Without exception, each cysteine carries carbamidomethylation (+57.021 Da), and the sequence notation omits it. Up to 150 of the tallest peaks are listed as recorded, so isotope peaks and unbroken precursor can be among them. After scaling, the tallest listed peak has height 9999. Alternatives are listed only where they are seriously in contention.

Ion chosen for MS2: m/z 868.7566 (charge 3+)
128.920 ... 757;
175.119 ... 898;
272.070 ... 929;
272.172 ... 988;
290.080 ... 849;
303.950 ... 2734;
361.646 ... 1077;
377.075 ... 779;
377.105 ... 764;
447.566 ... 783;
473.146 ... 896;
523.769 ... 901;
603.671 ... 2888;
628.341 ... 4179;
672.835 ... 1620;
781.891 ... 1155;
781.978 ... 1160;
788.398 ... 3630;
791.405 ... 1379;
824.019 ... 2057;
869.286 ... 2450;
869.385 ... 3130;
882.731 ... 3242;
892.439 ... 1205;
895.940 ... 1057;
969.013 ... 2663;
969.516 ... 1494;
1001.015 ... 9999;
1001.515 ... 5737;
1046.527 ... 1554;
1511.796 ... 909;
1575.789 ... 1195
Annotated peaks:
175.119 → y1
272.172 → y2
1575.789 → y14
788.398 → y14^2+
895.940 → y16^2+
1001.015 → y18^2+
290.080 → b2
1511.796 → y14-CH4SO
969.013 → y18-CH4SO^2+
272.070 → b2-H2O
473.146 → b4-H2O
969.516 → y18-CH4SO^2+ M+1
1001.515 → y18^2+ M+1
First choice: ECSNIPLSQPQQGEAM[Oxidation]LASFKPR (confidence 90%)
Mods: oxidation on M16; Error: +0.3 ppm; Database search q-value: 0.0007; Protein match: Gigaxonin (Gan, Q8CA72); Position in protein: 247-269; Residues the ladder does not order: E1-C2, S3-I5, P6-L7, S8-Q9, P10-K21

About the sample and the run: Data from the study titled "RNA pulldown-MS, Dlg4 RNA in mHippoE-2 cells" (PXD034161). Species: Mus musculus. Peptides were produced with trypsin as the protease. Note that the instrument was Q Exactive HF.